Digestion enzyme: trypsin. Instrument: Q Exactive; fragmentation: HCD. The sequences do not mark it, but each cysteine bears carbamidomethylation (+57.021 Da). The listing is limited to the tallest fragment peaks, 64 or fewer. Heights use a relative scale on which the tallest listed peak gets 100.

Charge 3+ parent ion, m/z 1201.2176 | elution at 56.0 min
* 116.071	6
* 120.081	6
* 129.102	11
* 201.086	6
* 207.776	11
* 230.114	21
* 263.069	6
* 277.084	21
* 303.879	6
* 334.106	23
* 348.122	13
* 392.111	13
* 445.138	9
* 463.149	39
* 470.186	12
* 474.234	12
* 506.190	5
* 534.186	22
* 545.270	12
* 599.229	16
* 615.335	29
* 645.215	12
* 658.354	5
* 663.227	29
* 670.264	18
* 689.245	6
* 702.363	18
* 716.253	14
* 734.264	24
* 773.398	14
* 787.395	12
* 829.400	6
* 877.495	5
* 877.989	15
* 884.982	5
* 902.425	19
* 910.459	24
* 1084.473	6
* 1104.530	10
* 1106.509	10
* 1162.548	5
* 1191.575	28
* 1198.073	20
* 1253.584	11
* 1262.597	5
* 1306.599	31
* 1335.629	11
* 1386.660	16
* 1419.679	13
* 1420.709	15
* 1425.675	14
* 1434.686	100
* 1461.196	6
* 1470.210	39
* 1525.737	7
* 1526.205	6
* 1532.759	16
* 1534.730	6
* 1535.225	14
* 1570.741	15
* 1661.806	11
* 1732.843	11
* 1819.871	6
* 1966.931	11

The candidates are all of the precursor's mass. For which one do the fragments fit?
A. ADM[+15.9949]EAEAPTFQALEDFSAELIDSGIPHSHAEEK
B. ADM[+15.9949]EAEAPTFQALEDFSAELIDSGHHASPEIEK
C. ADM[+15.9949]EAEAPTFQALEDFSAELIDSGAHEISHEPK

B
Per candidate, the matched b and y ions number 21 for A, 24 for B and 21 for C.

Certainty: 99%
Assignments: 1434.686 y(26)^2; 1470.210 y(27)^2; 463.149 b(4); 1306.599 y(12); 615.335 y(5); 663.227 b(6); 1191.575 y(11); 734.264 b(7); 910.459 y(8); 334.106 b(3); 534.186 b(5); 277.084 int. M[+15.9949]E; 1198.073 y(22)^2; 702.363 y(6); 670.264 b(7)-CH4SO; 1532.759 y(14); 599.229 b(6)-CH4SO; 1535.225 y(28)^2 13C; 716.253 b(7)-H2O; 773.398 y(7); 1425.675 y(26)-H2O^2; 348.122 int. M[+15.9949]EA; 1419.679 y(13); 392.111 int. DM[+15.9949]E; 645.215 b(6)-H2O; 545.270 int. PTFQA; 474.234 int. PTFQ; 470.186 b(5)-CH4SO; 1732.843 y(16); 1966.931 y(18); 129.102 y(1)-H2O; 1335.629 y(24)^2; 1661.806 y(15); 1253.584 y(23)-NH3^2; 1104.530 y(10); 445.138 b(4)-H2O; 1525.737 y(28)-H2O^2; 201.086 int. EA; 1819.871 y(17); 1526.205 y(28)-NH3^2; 120.081 imm. F; 263.069 int. DM[+15.9949]; 1461.196 y(27)-H2O^2; 1534.730 y(28)^2; 506.190 a(5); 1162.548 y(21)^2; 658.354 int. PTFQAL